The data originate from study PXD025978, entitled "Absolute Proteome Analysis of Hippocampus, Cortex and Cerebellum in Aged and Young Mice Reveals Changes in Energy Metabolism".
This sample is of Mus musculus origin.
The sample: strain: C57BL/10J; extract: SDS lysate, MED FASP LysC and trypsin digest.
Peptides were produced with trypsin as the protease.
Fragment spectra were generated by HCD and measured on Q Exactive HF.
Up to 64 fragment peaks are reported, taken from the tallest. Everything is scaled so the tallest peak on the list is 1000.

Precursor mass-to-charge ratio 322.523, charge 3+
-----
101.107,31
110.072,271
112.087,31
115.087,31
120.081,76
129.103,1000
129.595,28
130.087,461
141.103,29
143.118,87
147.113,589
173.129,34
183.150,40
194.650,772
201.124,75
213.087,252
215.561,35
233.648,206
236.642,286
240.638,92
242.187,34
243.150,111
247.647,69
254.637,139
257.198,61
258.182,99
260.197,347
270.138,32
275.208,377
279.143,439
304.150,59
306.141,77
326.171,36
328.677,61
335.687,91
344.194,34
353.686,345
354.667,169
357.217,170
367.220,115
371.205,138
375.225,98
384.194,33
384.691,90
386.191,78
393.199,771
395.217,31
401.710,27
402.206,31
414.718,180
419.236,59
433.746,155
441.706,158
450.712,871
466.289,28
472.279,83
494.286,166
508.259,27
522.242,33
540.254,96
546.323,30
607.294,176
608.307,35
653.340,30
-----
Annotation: y1 +K (147.11); y2 +L (260.20); y3 +D (375.23); y4 +P (472.28); y4^2 (236.64); y7^2 +TRH (433.75); b2 +VT (201.12); b4 +RH (494.29); b4^2 (247.65); b6^2 +PD (353.69); y1-18 (129.10); y1-17 (130.09); y2-18 (242.19); y3-18 (357.22); b7-17^2 (401.71); a2 (173.13); a4 (466.29); int(PDL) (326.17); int(TRH) (395.22); Imm-K (101.11); Imm-H (110.07); Imm-R-17 (112.09)
Assignment: VTRHPDLK
Est. probability: 99%
Mods: none
Formula: C42H72N14O12
Share of listed intensity explained: 41%
Cleavages seen: 6 of 7
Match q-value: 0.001
Source protein: Calpain small subunit 1 (Capns1, O88456)
Location: 128-135
Measured neutral mass: 964.547 Da
Termini: one end was not made by the enzyme
Order not shown by the fragments: R3-H4